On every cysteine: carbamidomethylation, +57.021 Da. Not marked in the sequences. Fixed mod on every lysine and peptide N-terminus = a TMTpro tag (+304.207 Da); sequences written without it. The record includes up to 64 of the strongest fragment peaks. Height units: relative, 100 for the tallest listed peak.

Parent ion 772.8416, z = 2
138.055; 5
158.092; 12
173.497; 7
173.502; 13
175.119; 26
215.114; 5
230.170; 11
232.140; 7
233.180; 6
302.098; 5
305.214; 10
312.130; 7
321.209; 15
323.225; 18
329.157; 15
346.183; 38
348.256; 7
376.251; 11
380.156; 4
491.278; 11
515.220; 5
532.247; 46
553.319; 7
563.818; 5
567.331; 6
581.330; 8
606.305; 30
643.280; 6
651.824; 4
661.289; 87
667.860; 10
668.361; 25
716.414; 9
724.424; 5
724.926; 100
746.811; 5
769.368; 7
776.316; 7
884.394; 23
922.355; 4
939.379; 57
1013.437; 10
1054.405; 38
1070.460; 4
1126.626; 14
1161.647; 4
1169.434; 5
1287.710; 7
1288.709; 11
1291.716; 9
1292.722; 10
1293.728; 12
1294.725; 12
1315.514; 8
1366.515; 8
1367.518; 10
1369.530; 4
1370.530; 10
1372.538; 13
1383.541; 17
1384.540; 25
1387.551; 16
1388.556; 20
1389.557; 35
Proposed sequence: ADDYDEGENGR, confident, 99%
Calculated mass: 1543.6711 Da; Precursor mass error: -1.6 ppm; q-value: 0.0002; Species: Rattus norvegicus; Precursor neutral mass: 1543.669 Da; Order not shown by the fragments: none
Ions assigned:
y1-NH3 158.092
y1 175.119
y2-NH3 215.114
y2 232.140
internal DEG 302.098
cleaved tag 305.214
y3-NH3 329.157
y3 346.183
a1 348.256
b1 376.251
b2 491.278
y5-NH3 515.220
y5 532.247
b3 606.305
y6-H2O 643.280
y6 661.289
b4 769.368
y7 776.316
b5 884.394
y8-NH3 922.355
y8 939.379
b6 1013.437
y9 1054.405
b7 1070.460
y10 1169.434

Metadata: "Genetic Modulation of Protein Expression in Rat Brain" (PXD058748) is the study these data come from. Source species: Rattus norvegicus. Sample details: material: whole brain. Digestion enzyme: trypsin. The mass spectrometer used was Orbitrap Fusion, with HCD as the fragmentation method.